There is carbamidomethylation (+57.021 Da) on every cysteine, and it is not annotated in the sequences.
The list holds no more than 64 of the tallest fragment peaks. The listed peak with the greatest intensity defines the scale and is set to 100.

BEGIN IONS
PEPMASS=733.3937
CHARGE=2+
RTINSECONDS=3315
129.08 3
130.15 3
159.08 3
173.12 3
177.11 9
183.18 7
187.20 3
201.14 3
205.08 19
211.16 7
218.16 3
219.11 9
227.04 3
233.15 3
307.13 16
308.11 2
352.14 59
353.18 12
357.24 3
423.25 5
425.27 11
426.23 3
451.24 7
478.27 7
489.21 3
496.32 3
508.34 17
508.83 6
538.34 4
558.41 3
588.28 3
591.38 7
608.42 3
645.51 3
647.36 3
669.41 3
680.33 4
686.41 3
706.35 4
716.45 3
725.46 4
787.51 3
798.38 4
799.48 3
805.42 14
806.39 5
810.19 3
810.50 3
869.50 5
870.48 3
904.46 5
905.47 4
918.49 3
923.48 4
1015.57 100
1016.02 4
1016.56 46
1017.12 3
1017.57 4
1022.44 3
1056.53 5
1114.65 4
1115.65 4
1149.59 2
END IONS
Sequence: GFFVPIVDIMEAK
Confidence: 99%
Modifications: none
Error: +2.8 ppm
Backbone bonds with an ion: 9 of 12
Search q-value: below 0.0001
Taxon: Nitrosopumilus maritimus
Precursor neutral mass: 1464.773 Da
Residues the ladder does not order: G1-F2, M10-E11, A12-K13
Peaks accounted for:
| m/z | ion |
|---|---|
| 218.16 | y2 |
| 478.27 | y4 |
| 591.38 | y5 |
| 706.35 | y6 |
| 805.42 | y7 |
| 918.49 | y8 |
| 1015.57 | y9 |
| 508.34 | y9++ |
| 1114.65 | y10 |
| 205.08 | b2 |
| 352.14 | b3 |
| 451.24 | b4 |
| 129.08 | y1-H2O |
| 130.15 | y1-NH3 |
| 201.14 | y2-NH3 |
| 187.20 | b2-H2O |
| 177.11 | a2 |
| 423.25 | a4 |
| 353.18 | b3 iso1 |
| 806.39 | y7 iso1 |

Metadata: The sample under study is from Nitrosopumilus maritimus SCM1. Recorded for this sample: strain: SCM1; material: whole cells; medium: trace metal clean medium with 1 mM ammonia. Digestion enzyme: trypsin. Acquisition was done on Orbitrap Fusion. Fragment tolerance: 0.5 m/z.